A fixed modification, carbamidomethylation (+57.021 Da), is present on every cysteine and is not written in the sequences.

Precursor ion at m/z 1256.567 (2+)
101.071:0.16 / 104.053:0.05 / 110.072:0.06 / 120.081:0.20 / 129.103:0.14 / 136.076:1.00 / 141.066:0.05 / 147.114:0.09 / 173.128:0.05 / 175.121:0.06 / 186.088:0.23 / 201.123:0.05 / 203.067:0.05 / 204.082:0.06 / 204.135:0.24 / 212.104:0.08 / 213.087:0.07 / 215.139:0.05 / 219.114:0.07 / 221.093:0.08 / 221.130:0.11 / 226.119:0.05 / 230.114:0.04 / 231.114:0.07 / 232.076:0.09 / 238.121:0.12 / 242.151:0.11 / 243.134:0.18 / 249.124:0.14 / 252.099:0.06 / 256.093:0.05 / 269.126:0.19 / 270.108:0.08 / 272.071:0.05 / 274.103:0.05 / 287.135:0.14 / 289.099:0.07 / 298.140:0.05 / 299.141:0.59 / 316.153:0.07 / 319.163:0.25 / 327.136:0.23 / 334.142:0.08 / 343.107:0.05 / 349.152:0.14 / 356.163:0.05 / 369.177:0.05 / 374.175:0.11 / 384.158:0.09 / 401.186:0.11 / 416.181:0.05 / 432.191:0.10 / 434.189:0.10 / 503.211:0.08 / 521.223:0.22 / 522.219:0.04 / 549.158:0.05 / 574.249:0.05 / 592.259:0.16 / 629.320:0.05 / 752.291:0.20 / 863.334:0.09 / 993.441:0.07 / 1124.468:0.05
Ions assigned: 136.076 is Y immonium, 299.141 is a2, 319.163 is y3, 204.135 is y2, 186.088 is internal GQ, 327.136 is b2, 521.223 is y5, 752.291 is y7, 120.081 is F immonium, 269.126 is internal GQT-18, 243.134 is internal LE, 592.259 is y6, 101.071 is Q immonium, 129.103 is y1-18, 249.124 is internal TF, 287.135 is internal GQT, 349.152 is internal YGQ, 374.175 is internal LEM, 242.151 is internal LQ, 221.130 is internal TF-28, 434.189 is y4, 147.114 is y1, 863.334 is y8-17, 232.076 is internal CA, 384.158 is b3, 212.104 is internal QT-18, 221.093 is internal YG, 503.211 is y5-18, 334.142 is internal FAD, 993.441 is y9, 316.153 is internal DSI, 219.114 is internal FA, 289.099 is internal QC, 231.114 is internal TF-18, 204.082 is internal CA-28, 356.163 is a3, 201.123 is internal SI, 256.093 is internal ADS-18, 173.128 is internal SI-28, 104.053 is M immonium, 416.181 is y4-18, 203.067 is internal DS, 574.249 is y6-18, 274.103 is internal ADS, 1124.468 is y10, 298.140 is internal DSI-18, 215.139 is internal LE-28, 230.114 is internal QT
Candidate sequences: {"YYGQTFADSILEMLQCASDDGK": "99%"}
Molecular formula: C108H162N26O39S2 | Share of listed intensity explained: 86% | Bond coverage: 11 of 21

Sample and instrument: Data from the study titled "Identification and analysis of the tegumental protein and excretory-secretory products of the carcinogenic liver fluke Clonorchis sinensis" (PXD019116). Species in the dataset: Rattus norvegicus and Clonorchis sinensis. Conditions of this sample: time: adult stage. The peptides come from proteins digested with trypsin. The spectra were recorded on LTQ Orbitrap Elite.